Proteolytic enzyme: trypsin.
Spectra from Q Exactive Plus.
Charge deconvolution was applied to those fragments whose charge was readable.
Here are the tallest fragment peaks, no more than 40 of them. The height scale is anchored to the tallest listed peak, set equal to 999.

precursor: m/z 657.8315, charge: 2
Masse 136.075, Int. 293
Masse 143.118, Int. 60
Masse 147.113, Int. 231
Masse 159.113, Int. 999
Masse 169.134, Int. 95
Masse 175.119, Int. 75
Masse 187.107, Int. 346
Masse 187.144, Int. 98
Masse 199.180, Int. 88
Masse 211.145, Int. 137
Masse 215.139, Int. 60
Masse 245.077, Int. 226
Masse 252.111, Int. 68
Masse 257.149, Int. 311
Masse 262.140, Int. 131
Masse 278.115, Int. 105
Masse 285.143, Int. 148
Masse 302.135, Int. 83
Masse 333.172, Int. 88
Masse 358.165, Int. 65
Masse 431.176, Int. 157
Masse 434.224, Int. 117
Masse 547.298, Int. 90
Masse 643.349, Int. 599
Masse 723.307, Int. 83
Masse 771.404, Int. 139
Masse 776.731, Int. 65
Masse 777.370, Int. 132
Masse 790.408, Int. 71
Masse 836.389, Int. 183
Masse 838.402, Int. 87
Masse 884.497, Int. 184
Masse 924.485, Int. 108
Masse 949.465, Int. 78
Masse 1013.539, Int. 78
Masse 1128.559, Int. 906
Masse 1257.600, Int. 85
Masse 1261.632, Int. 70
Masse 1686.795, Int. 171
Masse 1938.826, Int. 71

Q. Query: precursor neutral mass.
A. The expression (m/z − 1.00728) × 2 evaluates to 1313.648 Da.

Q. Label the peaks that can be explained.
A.
* 147.11 = y1 +K
* 643.35 = y5
* 771.40 = y6 +Q
* 884.50 = y7 +L
* 1013.54 = y8 +E
* 1128.56 = y9 +D
* 187.11 = b2 +SV
* 302.14 = b3 +D
* 431.18 = b4 +E
* 159.11 = a2
* 245.08 = int(DE)
* 136.08 = imm. Y

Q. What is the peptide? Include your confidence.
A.
- SVDELQSYFVK | 99%

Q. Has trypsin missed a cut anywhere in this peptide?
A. Count: 0.

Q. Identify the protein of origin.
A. beta-N-acetylhexosaminidase (Fjoh_2039, A5FIA4), residues 366 to 376.

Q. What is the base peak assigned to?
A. Assignment for m/z 159.113: a2, i.e. the first 2 residues (SV), charge 1+, minus CO.

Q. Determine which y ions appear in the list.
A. y1, y5, y6, y7, y8 and y9.